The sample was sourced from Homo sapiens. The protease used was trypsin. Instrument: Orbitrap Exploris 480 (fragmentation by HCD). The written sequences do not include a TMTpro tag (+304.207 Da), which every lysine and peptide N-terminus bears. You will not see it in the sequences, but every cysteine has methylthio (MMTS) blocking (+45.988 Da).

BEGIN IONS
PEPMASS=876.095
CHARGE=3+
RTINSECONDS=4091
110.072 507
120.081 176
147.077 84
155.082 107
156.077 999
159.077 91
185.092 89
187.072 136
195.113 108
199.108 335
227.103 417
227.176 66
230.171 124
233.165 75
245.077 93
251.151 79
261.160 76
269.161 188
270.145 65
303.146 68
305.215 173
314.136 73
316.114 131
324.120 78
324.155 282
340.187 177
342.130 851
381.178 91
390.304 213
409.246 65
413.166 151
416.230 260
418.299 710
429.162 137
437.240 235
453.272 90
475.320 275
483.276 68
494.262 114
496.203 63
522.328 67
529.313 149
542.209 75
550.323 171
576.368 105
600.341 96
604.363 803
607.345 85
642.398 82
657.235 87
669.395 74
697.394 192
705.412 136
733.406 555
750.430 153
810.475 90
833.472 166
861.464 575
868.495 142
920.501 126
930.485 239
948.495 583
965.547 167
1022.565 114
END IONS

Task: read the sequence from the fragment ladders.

The precursor has m/z 876.095 and charge 3+, which gives a neutral mass of 2625.263 Da.

The y ions, taken from the C-terminus, build up from water plus a proton (19.018):
y1 156.077: +137.059 = H
y2 269.161: +113.084 = L/I
y3 416.230: +147.069 = F
y4 529.313: +113.083 = L/I
y5 642.398: +113.085 = L/I
y7 868.495: +226.097 = maybe E + P; order not shown
y8 965.547: +97.052 = P
y9 1022.565: +57.018 = G
Difference between MH+ and the last y ion: 1603.71 = an unresolved gap

b ladder from the N-terminus, baseline proton = 1.007:
b1 418.299: +417.292 = L/I with the terminal +304.21
b2 475.320: +57.021 = G
b3 604.363: +129.043 = E
b4 733.406: +129.043 = E
b5 861.464: +128.058 = Q
b6 948.495: +87.031 = S

From b 948.495, y 1022.565 and the neutral mass: 656.22 = an unresolved gap

So far the sequence reads LGEEQS<gap 656.22>GP<gap 226.097>LLFLH, with masses in place of the unread parts. Read L as L or I.

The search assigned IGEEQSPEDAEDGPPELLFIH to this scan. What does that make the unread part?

- PEDAED: calculated 656.229, observed 656.22
- PE: calculated 226.095, observed 226.097
Whole peptide: calculated 2625.277 Da, measured 2625.263.

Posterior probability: 99%
Labelled peaks:
156.077: y1
342.130: internal-PED
604.363: b3
418.299: b1
948.495: b6
861.464: b5
733.406: b4
110.072: imm(H)
227.103: internal-PE
199.108: internal-PE-CO
324.155: internal-PPE
475.320: b2
416.230: y3
930.485: b6-H2O
437.240: internal-PPEL
390.304: a1
697.394: internal-PPELLF
269.161: y2
340.187: internal-PEL
120.081: imm(F)
305.215: intact tag
550.323: internal-PPELL
965.547: y8
833.472: a5
413.166: internal-PEDA
529.313: y4
868.495: y7
429.162: internal-SPED
705.412: a4
187.072: internal-GE
316.114: internal-GEE
920.501: a6
1022.565: y9
195.113: internal-PP
155.082: internal-GP
576.368: a3
600.341: internal-PELLF
245.077: internal-ED
381.178: internal-GPPE
159.077: internal-GE-CO
453.272: internal-PELL
185.092: internal-SP
657.235: internal-PEDAED
642.398: y5
251.151: y2-H2O
324.120: internal-PED-H2O
261.160: internal-LF
233.165: internal-LF-CO
542.209: internal-PEDAE
314.136: internal-SPE
483.276: y8++
227.176: internal-LL